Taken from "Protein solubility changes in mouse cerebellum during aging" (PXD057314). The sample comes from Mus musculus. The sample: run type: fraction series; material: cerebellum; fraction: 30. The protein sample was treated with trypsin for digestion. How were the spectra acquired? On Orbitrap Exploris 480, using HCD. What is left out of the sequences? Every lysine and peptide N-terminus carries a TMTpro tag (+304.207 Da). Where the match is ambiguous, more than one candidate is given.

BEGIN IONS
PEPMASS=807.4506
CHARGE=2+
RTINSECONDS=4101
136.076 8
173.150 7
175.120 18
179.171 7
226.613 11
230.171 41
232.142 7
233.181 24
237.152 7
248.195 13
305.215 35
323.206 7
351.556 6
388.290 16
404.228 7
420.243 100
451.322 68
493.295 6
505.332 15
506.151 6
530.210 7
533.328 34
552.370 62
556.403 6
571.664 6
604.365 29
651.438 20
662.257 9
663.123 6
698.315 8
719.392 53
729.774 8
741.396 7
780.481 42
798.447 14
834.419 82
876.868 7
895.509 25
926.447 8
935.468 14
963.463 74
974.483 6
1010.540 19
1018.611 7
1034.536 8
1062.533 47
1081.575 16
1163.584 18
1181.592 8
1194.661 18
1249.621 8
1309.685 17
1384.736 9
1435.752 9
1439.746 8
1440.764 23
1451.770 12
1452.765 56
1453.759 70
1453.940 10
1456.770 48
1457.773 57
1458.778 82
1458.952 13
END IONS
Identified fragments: {"305.215": "intact tag", "420.243": "b1", "451.322": "y1", "505.332": "a2", "533.328": "b2", "552.370": "y2", "604.365": "b3", "651.438": "y3", "719.392": "b4", "780.481": "y4", "798.447": "precursor-H2O 2+", "834.419": "b5", "895.509": "y5", "935.468": "a6", "963.463": "b6", "1010.540": "y6", "1034.536": "a7", "1062.533": "b7", "1081.575": "y7", "1163.584": "b8", "1194.661": "y8"}
Best hit: DIADDEVTK (99%)
PTMs: only the fixed ones; Elemental formula: C57[13C]14H118N12[15N]4O25; Monoisotopic mass: 1612.8805 Da; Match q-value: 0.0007; Observed mass: 1612.887 Da; Order taken from the database: none